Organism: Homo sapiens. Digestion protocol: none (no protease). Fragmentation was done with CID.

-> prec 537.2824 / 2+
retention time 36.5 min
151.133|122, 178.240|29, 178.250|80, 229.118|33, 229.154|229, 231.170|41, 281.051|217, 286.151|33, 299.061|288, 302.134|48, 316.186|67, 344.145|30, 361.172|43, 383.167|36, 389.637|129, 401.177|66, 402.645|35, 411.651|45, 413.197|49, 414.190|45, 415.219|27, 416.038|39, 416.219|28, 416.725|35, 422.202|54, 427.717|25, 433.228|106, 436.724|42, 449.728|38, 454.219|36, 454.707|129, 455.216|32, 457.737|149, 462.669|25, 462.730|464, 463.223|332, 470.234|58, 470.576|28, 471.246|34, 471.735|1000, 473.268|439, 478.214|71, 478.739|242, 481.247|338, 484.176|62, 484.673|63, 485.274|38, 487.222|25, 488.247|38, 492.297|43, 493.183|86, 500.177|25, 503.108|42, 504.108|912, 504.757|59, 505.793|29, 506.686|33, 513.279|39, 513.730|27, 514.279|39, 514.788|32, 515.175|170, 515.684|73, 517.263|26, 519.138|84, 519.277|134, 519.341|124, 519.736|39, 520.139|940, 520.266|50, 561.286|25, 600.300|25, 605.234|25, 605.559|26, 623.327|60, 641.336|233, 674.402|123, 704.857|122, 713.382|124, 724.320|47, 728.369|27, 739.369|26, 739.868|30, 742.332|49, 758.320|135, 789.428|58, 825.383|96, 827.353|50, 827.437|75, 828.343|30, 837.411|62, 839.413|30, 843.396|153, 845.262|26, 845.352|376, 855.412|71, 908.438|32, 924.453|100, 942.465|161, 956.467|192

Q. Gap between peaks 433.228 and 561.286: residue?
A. Gap 128.058: glutamine (Q), residue mass 128.059.

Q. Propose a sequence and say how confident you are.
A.
#1 ERNLQSDVL (confidence 0.99)

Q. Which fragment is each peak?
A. 231.170 y2, 433.228 y4, 561.286 y5, 286.151 b2, 513.279 b4, 641.336 b5, 728.369 b6, 843.396 b7, 422.202 b7^2, 942.465 b8, 471.735 b8^2, 415.219 y4-18, 383.167 b3-17, 623.327 b5-18, 825.383 b7-18, 413.197 b7-18^2, 924.453 b8-18, 462.730 b8-18^2, 463.223 b8-17^2, 302.134 internal SDV
Apparently also in the isolation window: KLDQDLNEV/2 at m/z 537.27, with 361.172 y3, 485.274 b4, 600.300 b5, 713.382 b6, 956.467 b8